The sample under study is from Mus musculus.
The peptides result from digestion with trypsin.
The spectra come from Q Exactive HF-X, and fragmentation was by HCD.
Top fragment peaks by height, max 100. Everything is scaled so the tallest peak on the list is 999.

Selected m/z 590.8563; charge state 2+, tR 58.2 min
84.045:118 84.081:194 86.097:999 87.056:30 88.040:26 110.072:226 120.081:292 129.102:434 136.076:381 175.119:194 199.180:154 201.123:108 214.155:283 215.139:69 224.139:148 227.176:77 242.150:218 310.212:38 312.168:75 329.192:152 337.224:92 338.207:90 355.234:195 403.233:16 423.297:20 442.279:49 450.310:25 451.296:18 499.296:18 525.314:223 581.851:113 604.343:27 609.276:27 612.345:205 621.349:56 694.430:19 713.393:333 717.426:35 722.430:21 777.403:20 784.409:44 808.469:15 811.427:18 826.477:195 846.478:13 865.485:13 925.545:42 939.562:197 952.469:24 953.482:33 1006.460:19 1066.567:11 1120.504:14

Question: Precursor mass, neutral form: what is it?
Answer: Computed: 1179.698 Da. Method: (m/z − 1.00728) × 2.

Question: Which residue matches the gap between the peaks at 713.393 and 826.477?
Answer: The two peaks differ by 113.084; this matches leucine or isoleucine (L/I), residue mass 113.084.

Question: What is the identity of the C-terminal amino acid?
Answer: The residue is arginine (R).

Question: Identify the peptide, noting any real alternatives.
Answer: QLLLTSPVPGR
ID confidence: confident, 99%

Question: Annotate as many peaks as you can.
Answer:
- 86.10: imm. L/I
- 713.39: y(7)
- 214.16: a(2)
- 525.31: y(5)
- 242.15: b(2)
- 612.35: y(6)
- 939.56: y(9)
- 355.23: b(3)
- 826.48: y(8)
- 175.12: y(1)
- 199.18: internal LL-CO
- 329.19: y(3)
- 224.14: b(2)-H2O
- 84.05: imm. Q-NH3
- 581.85: p-H2O^2
- 337.22: b(3)-H2O
- 338.21: b(3)-NH3
- 227.18: internal LL
- 312.17: y(3)-NH3
- 215.14: internal LT
- 450.31: b(4)-H2O
- 808.47: y(8)-H2O

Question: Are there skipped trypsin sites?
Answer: No, none.

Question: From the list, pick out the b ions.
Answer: b2 and b3.

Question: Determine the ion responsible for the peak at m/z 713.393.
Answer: The peak at m/z 713.393 belongs to y(7), i.e. the last 7 residues (TSPVPGR), charge 1+.

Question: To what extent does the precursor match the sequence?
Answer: Taking 590.8561 as the calculated m/z, the error equals +0.4 ppm.